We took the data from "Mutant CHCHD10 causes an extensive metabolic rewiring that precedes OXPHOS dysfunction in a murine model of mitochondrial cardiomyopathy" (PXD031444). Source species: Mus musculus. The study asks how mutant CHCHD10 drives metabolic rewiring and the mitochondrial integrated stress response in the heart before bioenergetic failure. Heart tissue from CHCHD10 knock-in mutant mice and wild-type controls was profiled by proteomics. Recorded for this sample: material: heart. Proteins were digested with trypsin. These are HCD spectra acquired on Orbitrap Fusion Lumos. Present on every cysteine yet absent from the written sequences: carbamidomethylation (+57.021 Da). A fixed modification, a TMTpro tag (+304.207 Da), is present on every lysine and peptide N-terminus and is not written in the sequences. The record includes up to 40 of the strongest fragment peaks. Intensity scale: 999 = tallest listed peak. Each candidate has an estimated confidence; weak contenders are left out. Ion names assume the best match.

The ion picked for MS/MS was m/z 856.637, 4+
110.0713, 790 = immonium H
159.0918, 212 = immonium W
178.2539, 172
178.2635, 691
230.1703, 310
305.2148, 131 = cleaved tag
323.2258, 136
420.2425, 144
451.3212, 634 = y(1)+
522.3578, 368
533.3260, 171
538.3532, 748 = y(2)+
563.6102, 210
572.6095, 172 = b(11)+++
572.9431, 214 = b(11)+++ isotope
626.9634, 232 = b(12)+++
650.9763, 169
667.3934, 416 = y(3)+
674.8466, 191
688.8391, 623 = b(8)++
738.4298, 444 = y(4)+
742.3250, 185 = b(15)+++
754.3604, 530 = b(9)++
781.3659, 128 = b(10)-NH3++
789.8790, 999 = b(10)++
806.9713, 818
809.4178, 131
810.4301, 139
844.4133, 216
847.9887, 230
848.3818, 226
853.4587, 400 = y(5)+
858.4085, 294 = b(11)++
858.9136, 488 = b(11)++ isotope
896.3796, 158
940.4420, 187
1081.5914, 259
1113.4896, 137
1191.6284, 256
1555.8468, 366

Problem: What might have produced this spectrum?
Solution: FRQHMENEMAHYACDCWDAESK, probability 0.99

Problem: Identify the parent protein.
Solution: Glycine--tRNA ligase (Gars1, Q9CZD3), residues 419 to 440.

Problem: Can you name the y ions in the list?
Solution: y1, y2, y3, y4 and y5.

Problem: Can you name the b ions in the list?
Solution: b8, b9, b10, b11, b12 and b15.